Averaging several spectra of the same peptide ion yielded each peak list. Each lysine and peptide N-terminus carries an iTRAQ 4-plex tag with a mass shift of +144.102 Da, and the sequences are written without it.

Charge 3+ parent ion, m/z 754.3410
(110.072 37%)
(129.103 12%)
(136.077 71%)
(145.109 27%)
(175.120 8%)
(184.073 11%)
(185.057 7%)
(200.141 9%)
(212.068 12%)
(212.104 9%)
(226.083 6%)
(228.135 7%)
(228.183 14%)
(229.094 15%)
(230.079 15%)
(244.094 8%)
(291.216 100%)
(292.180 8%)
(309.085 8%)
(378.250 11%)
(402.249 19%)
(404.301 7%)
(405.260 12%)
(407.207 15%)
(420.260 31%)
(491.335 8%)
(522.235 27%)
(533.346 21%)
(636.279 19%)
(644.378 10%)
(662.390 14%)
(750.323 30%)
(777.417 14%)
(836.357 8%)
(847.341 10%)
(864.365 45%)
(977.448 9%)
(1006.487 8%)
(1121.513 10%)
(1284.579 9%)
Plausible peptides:
  FDDNNNIYDNDDELEK	99%
PTMs: only the fixed ones
Molecular formula: C90[13C]6H141N23[15N]2O38
Calculated mass: 2260.0011 Da
Intensity explained: 75%
Bonds covered: 14 of 15
Marked peaks: 136.077 is Imm-Y | 145.109 is cleaved tag | 200.141 is internal NI-CO | 228.135 is internal NI | 229.094 is internal NN | 230.079 is internal DN | 291.216 is y1 | 292.180 is b1 | 402.249 is y2-H2O | 407.207 is b2 | 420.260 is y2 | 522.235 is b3 | 533.346 is y3 | 636.279 is b4 | 644.378 is y4-H2O | 662.390 is y4 | 750.323 is b5 | 777.417 is y5 | 847.341 is b6-NH3 | 864.365 is b6 | 977.448 is b7 | 1006.487 is y7 | 1121.513 is y8 | 1284.579 is y9

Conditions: Taxon: Plasmodium falciparum. Note that fragmentation was by HCD.